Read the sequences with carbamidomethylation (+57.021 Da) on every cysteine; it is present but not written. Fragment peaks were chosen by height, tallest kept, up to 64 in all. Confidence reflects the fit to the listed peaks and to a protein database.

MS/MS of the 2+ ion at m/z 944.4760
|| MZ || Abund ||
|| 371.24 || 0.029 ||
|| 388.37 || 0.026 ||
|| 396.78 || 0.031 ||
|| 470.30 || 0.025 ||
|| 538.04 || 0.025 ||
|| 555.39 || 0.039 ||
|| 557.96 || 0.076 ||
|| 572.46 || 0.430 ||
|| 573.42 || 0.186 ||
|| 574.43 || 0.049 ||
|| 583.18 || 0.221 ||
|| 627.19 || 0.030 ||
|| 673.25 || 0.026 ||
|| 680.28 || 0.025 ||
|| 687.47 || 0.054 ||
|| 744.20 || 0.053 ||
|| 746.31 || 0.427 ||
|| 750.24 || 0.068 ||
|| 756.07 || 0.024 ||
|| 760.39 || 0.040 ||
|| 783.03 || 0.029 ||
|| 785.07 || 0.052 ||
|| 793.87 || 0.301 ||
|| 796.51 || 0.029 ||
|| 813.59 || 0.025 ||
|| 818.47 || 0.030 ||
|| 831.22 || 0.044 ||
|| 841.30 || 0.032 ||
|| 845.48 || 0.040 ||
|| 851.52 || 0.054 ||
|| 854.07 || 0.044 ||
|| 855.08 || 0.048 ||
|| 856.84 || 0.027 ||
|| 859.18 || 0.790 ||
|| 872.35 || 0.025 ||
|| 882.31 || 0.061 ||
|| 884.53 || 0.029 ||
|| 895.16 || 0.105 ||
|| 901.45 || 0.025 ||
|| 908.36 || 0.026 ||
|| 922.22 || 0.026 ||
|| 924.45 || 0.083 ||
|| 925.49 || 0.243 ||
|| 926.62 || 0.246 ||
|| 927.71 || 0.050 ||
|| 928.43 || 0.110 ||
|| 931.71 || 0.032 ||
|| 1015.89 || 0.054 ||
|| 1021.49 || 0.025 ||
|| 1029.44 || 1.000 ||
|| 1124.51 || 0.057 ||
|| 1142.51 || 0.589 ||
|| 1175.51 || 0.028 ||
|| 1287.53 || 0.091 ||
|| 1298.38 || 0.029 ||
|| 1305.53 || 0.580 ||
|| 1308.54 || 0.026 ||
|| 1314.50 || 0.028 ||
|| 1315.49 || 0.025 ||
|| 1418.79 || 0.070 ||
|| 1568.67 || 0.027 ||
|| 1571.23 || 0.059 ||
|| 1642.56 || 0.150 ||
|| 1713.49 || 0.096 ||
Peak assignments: 572.46 = y6, 687.47 = y7 +D, 845.48 = y9 +SA, 1029.44 = y11 +SP, 1142.51 = y12 +L, 1305.53 = y13 +Y, 1418.79 = y14 +L, 793.87 = y16(2+) +PA, 851.52 = y17(2+) +D, 583.18 = b6, 746.31 = b7 +Y, 859.18 = b8 +L, 1642.56 = b17, 1713.49 = b18 +A, 924.45 = y10-H2O, 925.49 = y10-NH3, 1124.51 = y12-H2O, 1287.53 = y13-H2O, 1568.67 = y16-H2O, 841.30 = b8-H2O, 928.43 = b9-H2O, 1298.38 = b13-H2O, 831.22 = a8, 573.42 = y6 13C
Peptide call: DADPALYLSPSADLAAAAR (prob. 99%)
Elemental formula: C82H130N22O29
Calculated monoisotopic mass: 1886.9374 Da
Precursor mass error: +0.0 ppm
Backbone bonds with an ion: 11 of 18
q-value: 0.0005
Neutral mass: 1886.937 Da

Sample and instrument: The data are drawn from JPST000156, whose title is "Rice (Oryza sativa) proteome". The biological material was derived from Oryza sativa. The peptides come from proteins digested with trypsin. MS used: LTQ Orbitrap. Fragment tolerance: 0.5 m/z.